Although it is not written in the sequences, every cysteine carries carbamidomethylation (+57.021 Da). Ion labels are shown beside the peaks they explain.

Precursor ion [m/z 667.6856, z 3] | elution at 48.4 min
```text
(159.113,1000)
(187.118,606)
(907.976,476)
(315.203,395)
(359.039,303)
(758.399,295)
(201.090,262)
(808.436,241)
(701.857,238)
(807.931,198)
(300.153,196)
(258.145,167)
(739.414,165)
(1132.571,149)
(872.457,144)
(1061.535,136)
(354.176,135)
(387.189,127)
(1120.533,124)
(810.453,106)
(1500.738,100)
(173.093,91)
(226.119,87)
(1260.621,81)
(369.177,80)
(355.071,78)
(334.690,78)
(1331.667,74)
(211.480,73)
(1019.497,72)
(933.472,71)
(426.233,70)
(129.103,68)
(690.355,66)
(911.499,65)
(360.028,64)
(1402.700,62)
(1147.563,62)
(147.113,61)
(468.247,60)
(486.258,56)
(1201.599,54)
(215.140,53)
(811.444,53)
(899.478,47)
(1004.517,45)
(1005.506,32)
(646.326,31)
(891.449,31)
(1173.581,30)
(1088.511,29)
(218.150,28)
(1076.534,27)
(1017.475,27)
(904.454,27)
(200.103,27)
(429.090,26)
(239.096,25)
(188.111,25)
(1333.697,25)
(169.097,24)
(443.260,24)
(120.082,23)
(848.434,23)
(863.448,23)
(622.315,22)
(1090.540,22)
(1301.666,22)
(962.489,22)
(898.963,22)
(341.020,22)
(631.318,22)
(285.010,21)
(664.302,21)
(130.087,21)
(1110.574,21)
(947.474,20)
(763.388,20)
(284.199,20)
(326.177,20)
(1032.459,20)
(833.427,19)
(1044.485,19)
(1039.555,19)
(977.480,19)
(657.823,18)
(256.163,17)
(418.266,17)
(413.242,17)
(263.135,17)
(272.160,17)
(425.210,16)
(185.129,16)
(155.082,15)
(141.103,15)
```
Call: unidentified
Precursor neutral mass: 2000.035 Da

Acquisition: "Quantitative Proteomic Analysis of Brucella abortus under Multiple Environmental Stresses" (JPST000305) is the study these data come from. The biological source of the sample is Brucella abortus. Recorded for this sample: strain: 104-M; material: cells. Proteolysis: trypsin. The mass spectrometer was Q Exactive.